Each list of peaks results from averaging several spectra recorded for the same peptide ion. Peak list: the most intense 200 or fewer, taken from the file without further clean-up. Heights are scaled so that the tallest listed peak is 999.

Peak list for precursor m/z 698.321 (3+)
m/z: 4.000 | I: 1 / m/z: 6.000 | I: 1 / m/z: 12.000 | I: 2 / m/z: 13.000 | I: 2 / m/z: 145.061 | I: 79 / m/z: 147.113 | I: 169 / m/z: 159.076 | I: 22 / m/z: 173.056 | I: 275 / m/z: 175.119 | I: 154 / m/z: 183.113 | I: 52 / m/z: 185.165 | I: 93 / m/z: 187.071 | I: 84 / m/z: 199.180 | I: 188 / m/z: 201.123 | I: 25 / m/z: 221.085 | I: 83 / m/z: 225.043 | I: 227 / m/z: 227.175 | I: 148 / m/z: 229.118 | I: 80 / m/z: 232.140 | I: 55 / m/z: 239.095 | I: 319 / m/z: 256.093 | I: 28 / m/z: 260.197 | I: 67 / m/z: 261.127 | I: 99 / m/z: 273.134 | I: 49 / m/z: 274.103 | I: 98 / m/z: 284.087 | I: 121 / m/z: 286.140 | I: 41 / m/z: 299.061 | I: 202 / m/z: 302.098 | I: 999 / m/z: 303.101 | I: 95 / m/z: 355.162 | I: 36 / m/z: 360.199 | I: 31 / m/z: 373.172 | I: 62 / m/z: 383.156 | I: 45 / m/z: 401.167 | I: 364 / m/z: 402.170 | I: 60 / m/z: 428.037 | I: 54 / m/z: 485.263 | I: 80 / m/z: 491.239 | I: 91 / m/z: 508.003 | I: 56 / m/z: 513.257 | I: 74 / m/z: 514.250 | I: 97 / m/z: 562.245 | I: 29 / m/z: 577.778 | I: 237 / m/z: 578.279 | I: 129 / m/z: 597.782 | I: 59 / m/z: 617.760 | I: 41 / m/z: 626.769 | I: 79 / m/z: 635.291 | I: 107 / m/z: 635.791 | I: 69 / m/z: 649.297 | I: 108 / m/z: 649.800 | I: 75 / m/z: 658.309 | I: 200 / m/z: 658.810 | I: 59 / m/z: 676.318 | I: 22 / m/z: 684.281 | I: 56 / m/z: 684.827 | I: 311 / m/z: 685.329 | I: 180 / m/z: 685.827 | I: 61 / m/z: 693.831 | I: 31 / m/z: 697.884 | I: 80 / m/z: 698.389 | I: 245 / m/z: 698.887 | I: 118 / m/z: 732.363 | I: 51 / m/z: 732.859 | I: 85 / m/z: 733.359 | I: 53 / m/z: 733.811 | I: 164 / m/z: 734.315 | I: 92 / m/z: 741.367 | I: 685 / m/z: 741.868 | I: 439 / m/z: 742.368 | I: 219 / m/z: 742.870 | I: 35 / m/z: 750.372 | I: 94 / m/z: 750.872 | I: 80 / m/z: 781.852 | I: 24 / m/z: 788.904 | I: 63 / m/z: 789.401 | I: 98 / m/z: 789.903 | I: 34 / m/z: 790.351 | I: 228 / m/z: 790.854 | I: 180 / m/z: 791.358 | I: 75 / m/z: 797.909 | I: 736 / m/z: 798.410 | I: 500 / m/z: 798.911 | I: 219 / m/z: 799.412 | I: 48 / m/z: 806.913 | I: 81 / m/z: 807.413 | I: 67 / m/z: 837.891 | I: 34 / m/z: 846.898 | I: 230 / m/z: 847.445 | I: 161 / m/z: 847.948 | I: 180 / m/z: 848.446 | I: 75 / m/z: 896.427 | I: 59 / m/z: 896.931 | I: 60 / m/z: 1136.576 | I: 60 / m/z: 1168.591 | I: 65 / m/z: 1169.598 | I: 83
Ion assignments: [(175.12, "y1"), (232.14, "y2"), (360.20, "y3"), (491.24, "y4"), (562.25, "y9++"), (626.77, "y10++"), (684.28, "y11++"), (733.81, "y12++"), (790.35, "y13++"), (846.90, "y14++"), (896.43, "y15++"), (173.06, "b2"), (302.10, "b3"), (401.17, "b4"), (514.25, "b5"), (617.76, "y10-H2O++"), (837.89, "y14-H2O++"), (284.09, "b3-H2O"), (383.16, "b4-H2O"), (145.06, "a2"), (274.10, "a3"), (373.17, "a4"), (286.14, "internal GEV"), (303.10, "b3 iso1"), (402.17, "b4 iso1"), (734.32, "y12++ iso1"), (790.85, "y13++ iso1"), (791.36, "y13++ iso2"), (896.93, "y15++ iso1")]
Proposed peptide: DGEVIIVDEH[Phospho]TGRTMQGR
P(correct): 99%
Modified residues: phosphorylation on H10 | Formula: C82H138N27O33PS | Matched intensity: 32% | Cleavages seen: 12 of 17 | Protein: Protein translocase subunit SecA (secA, P10408) | Protein positions: 330-347 | Taxon: Escherichia coli

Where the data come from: The sample was obtained from Escherichia coli. MS/MS fragmentation: HCD.